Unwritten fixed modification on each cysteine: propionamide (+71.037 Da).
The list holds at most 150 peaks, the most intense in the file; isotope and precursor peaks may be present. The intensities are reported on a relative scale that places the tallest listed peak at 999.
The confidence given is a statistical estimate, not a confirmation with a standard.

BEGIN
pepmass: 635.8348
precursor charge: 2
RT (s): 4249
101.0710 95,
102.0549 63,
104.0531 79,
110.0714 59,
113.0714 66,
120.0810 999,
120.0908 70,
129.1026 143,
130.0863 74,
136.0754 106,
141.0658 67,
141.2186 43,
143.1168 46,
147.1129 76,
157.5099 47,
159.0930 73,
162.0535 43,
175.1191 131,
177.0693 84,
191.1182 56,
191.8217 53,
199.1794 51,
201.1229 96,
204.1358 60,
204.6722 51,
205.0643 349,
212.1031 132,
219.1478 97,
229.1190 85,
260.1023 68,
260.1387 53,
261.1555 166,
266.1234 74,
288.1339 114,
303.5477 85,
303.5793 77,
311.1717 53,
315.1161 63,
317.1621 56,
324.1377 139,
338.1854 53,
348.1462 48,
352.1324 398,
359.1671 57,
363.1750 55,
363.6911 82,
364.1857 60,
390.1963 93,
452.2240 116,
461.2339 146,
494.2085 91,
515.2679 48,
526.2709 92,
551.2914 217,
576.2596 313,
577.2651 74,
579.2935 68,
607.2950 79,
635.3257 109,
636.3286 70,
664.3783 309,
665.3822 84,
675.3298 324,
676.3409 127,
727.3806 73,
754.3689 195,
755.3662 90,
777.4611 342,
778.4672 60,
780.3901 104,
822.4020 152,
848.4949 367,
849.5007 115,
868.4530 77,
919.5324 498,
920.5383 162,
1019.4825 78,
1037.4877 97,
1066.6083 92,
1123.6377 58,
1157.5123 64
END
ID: M[Oxidation]GFAALLVNYR (prob. 99%)
Modified residues: oxidation on M1
Formula: C58H91N15O15S
Bonds covered: 10 of 10
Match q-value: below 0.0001
Source protein: Acylamino-acid-releasing enzyme (APEH, P80227)
Observed mass: 1269.655 Da
Residues the ladder does not order: none
Peaks accounted for:
104.0531: imm. M
120.0810: imm. F
136.0754: imm. Y
141.0658: b2-CH4SO
175.1191: y1
177.0693: a2
205.0643: b2
288.1339: b3-CH4SO
324.1377: a3
338.1854: y2
352.1324: b3
452.2240: y3
494.2085: b5
551.2914: y4
579.2935: a6
607.2950: b6
664.3783: y5
665.3822: y5 13C
777.4611: y6
778.4672: y6 13C
848.4949: y7
849.5007: y7 13C
919.5324: y8
920.5383: y8 13C
1066.6083: y9
1123.6377: y10
Another precursor seems to contribute: MPHQLFIGGTFVDAEGGK (3+), giving y1 147.1129, y2 204.1358, y3 261.1555, y4 390.1963, y5 461.2339, y6 576.2596, y7 675.3298, b6 754.3689, y8 822.4020, y11 1037.4877

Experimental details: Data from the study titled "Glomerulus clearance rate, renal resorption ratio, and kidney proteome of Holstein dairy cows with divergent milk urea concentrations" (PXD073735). Sample source (organism): Bos taurus. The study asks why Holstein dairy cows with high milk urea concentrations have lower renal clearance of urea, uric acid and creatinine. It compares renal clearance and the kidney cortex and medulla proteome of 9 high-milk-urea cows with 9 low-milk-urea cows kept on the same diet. Conditions of this sample: strain: German Holstein; material: kidney cortex and medulla; medium: total mixed ration, 15% crude protein. The peptides result from digestion with trypsin. The instrument used was Q Exactive HF.